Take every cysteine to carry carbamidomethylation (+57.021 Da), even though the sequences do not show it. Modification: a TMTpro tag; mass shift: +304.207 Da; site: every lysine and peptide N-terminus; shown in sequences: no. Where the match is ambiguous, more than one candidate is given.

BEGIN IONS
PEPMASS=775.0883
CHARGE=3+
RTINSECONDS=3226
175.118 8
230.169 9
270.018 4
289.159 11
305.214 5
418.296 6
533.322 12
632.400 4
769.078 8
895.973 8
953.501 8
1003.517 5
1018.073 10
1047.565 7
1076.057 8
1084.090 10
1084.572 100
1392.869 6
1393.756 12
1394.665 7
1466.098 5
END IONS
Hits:
- LDVGNAEVKLEEENR, probability 90%
Calculated monoisotopic mass: 2322.2676 Da | Precursor error: -10.6 ppm | Intensity explained: 72% | Measured neutral mass: 2322.243 Da
Interpreted peaks:
1084.572 → b8-18
533.322 → b2
289.159 → y2
1018.073 → b13^2+
175.118 → y1
769.078 → parent-18^3+
953.501 → y14^2+
895.973 → y13^2+
418.296 → b1
1003.517 → b7
305.214 → cleaved tag
632.400 → b3

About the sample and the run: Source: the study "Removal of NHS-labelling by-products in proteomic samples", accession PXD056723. Organisms in this study: Homo sapiens and Bos taurus. The study develops a post-labelling treatment to reverse over-labelling of serine, threonine and tyrosine residues by NHS-ester isobaric (TMT) reagents, aiming to improve identification and quantitation. A BSA/casein digest was treated with methanol, ammonium hydroxide, hydroxylamine or methylamine, and TMTpro-labelled Expi293 human cell peptides were quenched with Tris, hydroxylamine or methylamine, then pooled and phospho-enriched to test compatibility with phosphopeptides. Sample details: strain: Expi293; material: cell line tryptic peptides; treatment: Tris quench. Proteins were digested with trypsin. The spectra come from Orbitrap Ascend, and fragmentation was by HCD.